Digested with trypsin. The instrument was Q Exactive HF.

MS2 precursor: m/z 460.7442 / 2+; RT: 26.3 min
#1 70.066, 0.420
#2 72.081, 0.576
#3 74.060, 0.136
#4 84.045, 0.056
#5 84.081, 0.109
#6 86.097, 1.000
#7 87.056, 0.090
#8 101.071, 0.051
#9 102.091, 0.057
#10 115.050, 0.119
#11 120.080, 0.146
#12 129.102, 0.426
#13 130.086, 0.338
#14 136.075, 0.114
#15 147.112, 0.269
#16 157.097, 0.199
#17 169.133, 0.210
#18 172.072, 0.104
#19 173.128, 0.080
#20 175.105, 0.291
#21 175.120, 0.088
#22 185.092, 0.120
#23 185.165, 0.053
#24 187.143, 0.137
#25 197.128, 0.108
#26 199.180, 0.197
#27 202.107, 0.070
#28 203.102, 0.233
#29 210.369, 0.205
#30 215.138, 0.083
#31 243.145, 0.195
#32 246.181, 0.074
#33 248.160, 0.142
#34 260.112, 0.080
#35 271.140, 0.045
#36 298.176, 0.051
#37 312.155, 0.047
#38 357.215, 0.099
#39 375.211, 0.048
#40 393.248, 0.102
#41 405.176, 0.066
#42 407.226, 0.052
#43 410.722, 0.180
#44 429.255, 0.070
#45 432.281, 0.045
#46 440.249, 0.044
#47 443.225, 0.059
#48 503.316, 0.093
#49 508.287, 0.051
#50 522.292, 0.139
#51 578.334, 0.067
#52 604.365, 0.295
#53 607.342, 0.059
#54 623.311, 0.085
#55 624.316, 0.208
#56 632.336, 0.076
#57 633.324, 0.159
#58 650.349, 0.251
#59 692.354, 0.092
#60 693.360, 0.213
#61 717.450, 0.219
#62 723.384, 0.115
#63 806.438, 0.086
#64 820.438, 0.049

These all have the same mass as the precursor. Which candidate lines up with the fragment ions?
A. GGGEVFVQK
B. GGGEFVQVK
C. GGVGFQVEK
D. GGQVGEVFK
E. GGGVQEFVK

Result: E, GGGVQEFVK. How many b and y ions match? 5 for A, 6 for B, 5 for C, 5 for D and 10 for E.

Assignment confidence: 99%
Explained peaks:
72.081: Imm-V
129.102: y1-H2O
130.086: y1-NH3
147.112: y1
650.349: y5
243.145: a4
633.324: y5-NH3
120.080: Imm-F
522.292: y4
115.050: b2
84.081: Imm-K-NH3
172.072: b3
393.248: y3
87.056: a2
806.438: y7
632.336: y5-H2O
246.181: y2
405.176: int(QEF)
84.045: Imm-E-H2O
101.071: Imm-Q
375.211: y6^2
271.140: b4